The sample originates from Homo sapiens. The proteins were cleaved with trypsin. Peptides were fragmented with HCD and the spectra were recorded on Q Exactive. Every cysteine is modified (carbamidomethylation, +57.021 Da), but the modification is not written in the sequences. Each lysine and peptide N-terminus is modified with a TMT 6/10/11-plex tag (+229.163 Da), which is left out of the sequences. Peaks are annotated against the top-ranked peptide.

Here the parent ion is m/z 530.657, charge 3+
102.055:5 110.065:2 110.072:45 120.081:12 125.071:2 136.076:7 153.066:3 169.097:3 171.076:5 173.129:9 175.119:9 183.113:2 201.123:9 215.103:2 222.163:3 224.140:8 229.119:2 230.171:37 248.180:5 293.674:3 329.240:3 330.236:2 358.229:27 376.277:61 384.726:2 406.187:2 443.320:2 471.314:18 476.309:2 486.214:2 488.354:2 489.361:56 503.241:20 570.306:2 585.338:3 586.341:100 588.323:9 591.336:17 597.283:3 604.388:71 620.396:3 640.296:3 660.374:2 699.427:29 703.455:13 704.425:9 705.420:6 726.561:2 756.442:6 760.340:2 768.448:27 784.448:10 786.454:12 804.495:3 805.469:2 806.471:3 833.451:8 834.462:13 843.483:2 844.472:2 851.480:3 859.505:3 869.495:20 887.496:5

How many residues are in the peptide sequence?
It has 10 residues.

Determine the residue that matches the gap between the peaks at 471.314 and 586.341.
For a gap of 115.027, the match is aspartate (D), with residue mass 115.027.

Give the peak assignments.
y1 376.277
y2 489.361
y3 604.388
y4 703.455
b1 358.229
b2 471.314
b3 586.341
b4 699.427
b5 786.454
b5-18 768.448
b6-18 869.495
a1 330.236
a2 443.320
internal LS-28 173.129
internal LS-18 183.113
internal LS 201.123
internal VD 215.103
internal ID 229.119
whole tag 230.171

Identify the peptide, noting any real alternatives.
QIDLSTVDLK
Assignment confidence: secure
Another precursor seems to contribute: VFDLELHPACR [z=3] - y1 175.119, y3 406.187, b2 476.309, y4 503.241, b3 591.336, y5 640.296